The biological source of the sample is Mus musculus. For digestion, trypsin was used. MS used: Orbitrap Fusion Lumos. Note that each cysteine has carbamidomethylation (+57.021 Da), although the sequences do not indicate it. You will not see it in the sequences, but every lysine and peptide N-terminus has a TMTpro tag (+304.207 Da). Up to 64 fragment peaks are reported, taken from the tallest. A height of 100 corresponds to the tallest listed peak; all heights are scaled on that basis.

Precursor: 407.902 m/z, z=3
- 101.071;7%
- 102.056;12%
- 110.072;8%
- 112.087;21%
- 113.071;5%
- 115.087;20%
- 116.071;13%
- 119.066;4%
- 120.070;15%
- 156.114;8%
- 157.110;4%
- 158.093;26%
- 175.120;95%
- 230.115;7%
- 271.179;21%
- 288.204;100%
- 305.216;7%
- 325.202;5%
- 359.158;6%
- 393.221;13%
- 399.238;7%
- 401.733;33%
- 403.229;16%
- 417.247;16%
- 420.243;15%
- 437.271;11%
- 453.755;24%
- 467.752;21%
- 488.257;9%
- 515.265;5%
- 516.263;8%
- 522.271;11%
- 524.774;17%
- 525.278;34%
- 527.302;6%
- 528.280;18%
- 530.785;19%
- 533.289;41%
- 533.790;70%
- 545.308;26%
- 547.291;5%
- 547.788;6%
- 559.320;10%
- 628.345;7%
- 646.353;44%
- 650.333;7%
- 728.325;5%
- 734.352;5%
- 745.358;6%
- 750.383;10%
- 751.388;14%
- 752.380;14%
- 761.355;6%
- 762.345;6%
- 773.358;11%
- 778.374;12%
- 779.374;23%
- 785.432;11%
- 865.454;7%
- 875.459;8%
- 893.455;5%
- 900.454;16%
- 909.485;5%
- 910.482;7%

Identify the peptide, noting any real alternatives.
  DRTQELR, 0.99

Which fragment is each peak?
- 101.071: Imm-Q
- 102.056: Imm-E
- 112.087: Imm-R-NH3
- 157.110: y1-H2O
- 158.093: y1-NH3
- 175.120: y1
- 230.115: int(TQ)
- 271.179: y2-NH3
- 288.204: y2
- 305.216: intact tag
- 359.158: int(TQE)
- 393.221: y6-NH3²⁺
- 399.238: y3-H2O
- 401.733: y6²⁺
- 403.229: b4²⁺
- 417.247: y3
- 420.243: b1
- 467.752: b5²⁺
- 527.302: y4-H2O
- 528.280: y4-NH3
- 545.308: y4
- 559.320: b2-NH3
- 628.345: y5-H2O
- 646.353: y5
- 785.432: y6-NH3